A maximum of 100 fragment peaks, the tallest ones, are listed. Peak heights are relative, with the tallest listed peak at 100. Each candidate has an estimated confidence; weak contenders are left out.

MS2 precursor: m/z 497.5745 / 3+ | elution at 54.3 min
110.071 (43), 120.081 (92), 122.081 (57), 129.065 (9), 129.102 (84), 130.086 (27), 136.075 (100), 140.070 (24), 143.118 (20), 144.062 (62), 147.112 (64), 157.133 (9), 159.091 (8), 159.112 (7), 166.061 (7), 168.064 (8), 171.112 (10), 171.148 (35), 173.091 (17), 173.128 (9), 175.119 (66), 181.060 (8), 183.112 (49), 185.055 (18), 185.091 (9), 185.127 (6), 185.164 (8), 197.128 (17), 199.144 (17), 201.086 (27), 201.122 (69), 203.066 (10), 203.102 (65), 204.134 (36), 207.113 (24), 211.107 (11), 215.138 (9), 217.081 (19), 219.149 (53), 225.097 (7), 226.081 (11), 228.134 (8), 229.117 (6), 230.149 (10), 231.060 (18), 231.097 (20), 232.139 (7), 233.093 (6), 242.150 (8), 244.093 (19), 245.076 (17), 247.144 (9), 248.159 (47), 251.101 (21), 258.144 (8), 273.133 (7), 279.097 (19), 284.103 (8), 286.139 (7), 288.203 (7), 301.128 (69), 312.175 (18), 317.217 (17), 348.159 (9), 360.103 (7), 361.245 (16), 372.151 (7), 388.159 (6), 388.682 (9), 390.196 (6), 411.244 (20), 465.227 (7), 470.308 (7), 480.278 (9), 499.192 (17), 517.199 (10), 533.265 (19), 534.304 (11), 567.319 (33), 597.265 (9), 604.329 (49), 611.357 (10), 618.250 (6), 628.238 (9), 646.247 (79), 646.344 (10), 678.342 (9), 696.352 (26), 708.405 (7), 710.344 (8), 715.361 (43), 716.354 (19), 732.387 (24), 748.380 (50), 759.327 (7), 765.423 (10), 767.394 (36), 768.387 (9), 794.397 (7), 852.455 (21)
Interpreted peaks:
y1 +K: 147.112
y2 +T: 248.159
y3 +I: 361.245
y5 +NE: 604.329
y6 +Q: 732.387
b2 +YH: 301.128
b3 +S: 388.159
b4 +E: 517.199
b5 +E: 646.247
b6 +I: 759.327
y1-H2O: 129.102
y1-NH3: 130.086
y2-H2O: 230.149
y6-NH3: 715.361
b4-H2O: 499.192
b5-H2O: 628.238
a2: 273.133
a5: 618.250
internal QNE: 372.151
H immonium: 110.071
Y immonium: 136.075
Interpretation: YHSEEIQNEITK [confident, 99%]
Modifications: none
Monoisotopic mass: 1489.7049 Da
Mass error: -2.2 ppm
Cleavages seen: 9 of 11
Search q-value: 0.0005
Measured neutral mass: 1489.702 Da
Order taken from the database: Y1-H2, N8-E9

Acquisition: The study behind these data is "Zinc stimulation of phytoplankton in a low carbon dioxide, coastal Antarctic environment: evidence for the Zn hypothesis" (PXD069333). Sample details: organism: marine phytoplankton community (marine metagenome); material: seawater particulate biomass on GFF filter; setting: coastal Antarctic surface ocean, shipboard incubation. Digested with trypsin. MS/MS acquired on Orbitrap Fusion.